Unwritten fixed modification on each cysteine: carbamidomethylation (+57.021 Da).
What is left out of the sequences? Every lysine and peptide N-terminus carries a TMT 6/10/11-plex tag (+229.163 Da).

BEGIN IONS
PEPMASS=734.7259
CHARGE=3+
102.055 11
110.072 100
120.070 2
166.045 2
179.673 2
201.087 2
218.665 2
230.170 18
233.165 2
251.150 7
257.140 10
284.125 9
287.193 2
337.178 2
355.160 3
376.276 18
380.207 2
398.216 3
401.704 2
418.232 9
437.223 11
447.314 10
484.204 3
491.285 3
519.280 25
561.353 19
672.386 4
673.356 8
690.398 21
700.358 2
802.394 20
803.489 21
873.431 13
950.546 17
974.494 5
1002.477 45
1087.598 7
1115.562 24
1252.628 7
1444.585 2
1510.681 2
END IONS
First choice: GMTPGEAEIHFLENAK - 99%
Modifications: only the fixed ones
Chemical formula: C92[13C]8H158N22[15N]2O29S
Precursor mass error: +0.1 ppm
Intensity explained: 90%
Bond coverage: 14 of 15
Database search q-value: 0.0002
Protein match: Band 4.1-like protein 1 (EPB41L1, Q9H4G0)
Organism: Homo sapiens
Measured neutral mass: 2201.156 Da
What each peak is:
mz,ion
102.06,E immonium
110.07,H immonium
201.09,int EA
230.17,cleaved tag
251.15,int IH
284.13,int PGE
287.19,b1
355.16,int PGEA
376.28,y1
398.22,int IHF
418.23,b2
447.31,y2
484.20,int PGEAE
491.29,a3
519.28,b3
561.35,y3
672.39,y4-H2O
673.36,b5
690.40,y4
700.36,b11^2
802.39,b6
803.49,y5
873.43,b7
950.55,y6
1002.48,b8
1087.60,y7
1115.56,b9
1252.63,b10

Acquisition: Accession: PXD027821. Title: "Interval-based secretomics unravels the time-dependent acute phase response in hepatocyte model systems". organism=Homo sapiens. The study measures time-resolved protein secretion of the hepatocyte cell lines HepG2 and HepaRG after acute-phase stimulation with IL1b or IL6, using short serum-free collection windows over several days. It also tests ADAM and matrix metalloprotease inhibitors, such as TAPI-0, for their effect on cell surface shedding. Samples were multiplexed with TMT labels. Sample conditions: material: secretome (cell culture supernatant). Protease for the digest: trypsin. MS/MS acquired on Q Exactive.